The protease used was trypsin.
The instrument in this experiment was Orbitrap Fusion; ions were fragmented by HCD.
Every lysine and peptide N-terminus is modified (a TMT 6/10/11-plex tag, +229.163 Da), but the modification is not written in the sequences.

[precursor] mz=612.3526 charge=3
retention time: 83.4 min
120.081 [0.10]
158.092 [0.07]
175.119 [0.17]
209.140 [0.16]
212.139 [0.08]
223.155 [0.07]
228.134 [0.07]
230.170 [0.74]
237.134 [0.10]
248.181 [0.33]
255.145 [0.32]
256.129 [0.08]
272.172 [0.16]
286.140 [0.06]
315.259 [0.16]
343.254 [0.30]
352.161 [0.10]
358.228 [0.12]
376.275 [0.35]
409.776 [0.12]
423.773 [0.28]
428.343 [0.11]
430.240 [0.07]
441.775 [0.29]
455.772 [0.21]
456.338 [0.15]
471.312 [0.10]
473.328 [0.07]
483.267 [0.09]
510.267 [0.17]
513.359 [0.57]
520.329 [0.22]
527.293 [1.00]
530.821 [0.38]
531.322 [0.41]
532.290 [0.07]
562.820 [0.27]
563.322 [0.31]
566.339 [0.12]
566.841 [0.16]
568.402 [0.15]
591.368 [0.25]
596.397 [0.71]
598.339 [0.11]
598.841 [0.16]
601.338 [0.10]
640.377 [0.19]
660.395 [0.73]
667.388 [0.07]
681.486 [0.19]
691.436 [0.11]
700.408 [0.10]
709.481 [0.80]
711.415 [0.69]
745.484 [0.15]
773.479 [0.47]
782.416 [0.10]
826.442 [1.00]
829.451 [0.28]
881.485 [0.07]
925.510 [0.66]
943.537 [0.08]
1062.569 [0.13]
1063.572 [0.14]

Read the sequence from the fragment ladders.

Precursor m/z 612.3526 at 3+ works out to 1834.036 Da neutral mass.

y ladder (C-terminus first), start = water + proton (19.018):
y1 175.119: +156.101 = R
y2 272.172: +97.053 = P
y4 430.240: +158.068 = a gap that fits A + S, or G + T (order open)
y5 527.293: +97.053 = P
y6 640.377: +113.084 = L/I
y7 711.415: +71.038 = A
y8 826.442: +115.027 = D
y9 925.510: +99.068 = V
y10 1062.569: +137.059 = H
Mass difference, last y ion to MH+: 772.47 = a gap that this step does not resolve

The b ladder begins at 1.007 (a proton) and is read from the N-terminus:
b1 343.254: +342.247 = L/I with the terminal +229.16
b2 456.338: +113.084 = L/I
b3 513.359: +57.021 = G
b4 660.395: +147.036 = M(+15.99)
b5 773.479: +113.084 = L/I

Together the steps give LLGM(+15.99)LHVDALP<gap 158.068>PR, with each open stretch written as its mass. Mass does not tell L from I, so L stands for either.

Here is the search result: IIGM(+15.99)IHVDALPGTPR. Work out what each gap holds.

GT weighs 158.069, for the gap of 158.068.
The peptide's calculated mass is 1834.034 Da.

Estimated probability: 99%
Peaks accounted for:
158.092 → y1-NH3
175.119 → y1
209.140 → internal HV-CO
230.170 → tag ion
237.134 → internal HV
255.145 → y2-NH3
256.129 → internal PGT
272.172 → y2
286.140 → internal VDA
315.259 → a1
343.254 → b1
352.161 → internal HVD
428.343 → a2
430.240 → y4
455.772 → b6 2+
456.338 → b2
510.267 → y5-NH3
513.359 → b3
527.293 → y5
562.820 → b8 2+
563.322 → b8 2+ M+1
596.397 → b4-CH4SO
598.339 → b9 2+
598.841 → b9 2+ M+1
640.377 → y6
660.395 → b4
709.481 → b5-CH4SO
711.415 → y7
745.484 → a5
773.479 → b5
826.442 → y8
925.510 → y9
1062.569 → y10
1063.572 → y10 M+1